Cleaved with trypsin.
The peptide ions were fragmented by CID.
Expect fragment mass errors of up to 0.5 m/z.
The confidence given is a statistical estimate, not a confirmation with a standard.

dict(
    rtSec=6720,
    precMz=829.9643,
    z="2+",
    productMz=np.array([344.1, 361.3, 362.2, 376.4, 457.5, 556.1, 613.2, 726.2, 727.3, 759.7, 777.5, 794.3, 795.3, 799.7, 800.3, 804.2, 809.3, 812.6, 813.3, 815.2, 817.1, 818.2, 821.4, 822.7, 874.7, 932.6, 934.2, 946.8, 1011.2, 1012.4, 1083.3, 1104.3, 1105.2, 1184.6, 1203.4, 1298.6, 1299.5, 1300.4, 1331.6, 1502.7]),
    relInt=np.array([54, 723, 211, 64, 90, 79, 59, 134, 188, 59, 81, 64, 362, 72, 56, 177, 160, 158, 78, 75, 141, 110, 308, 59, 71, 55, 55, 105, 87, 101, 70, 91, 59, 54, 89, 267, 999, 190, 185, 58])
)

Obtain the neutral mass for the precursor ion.
With 1.00728 as the proton mass, (m/z − 1.00728) × 2 = 1657.914 Da.

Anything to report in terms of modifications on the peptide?
The answer is yes: a TMT 6/10/11-plex tag on the N-terminus.

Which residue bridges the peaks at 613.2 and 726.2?
The two peaks differ by 113.0; this matches leucine or isoleucine (L/I), residue mass 113.1.

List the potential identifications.
* [+229.1629]-VGAVGLVWATDWR (99%)

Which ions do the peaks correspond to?
344.1 is y(2)-17 | 361.3 is y(2) | 362.2 is y(2) 13C | 556.1 is b(4) | 613.2 is b(5) | 726.2 is b(6) | 817.1 is y(6)-17 | 1184.6 is y(10)-18 | 1298.6 is b(11)

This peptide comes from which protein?
Cytochrome b-c1 complex subunit 10 (Uqcr11, Q9CPX8), residues 27 to 39.

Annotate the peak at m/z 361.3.
The signal at m/z 361.3 corresponds to y(2), namely the last 2 residues (WR), charge 1+.

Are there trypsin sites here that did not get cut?
There are none.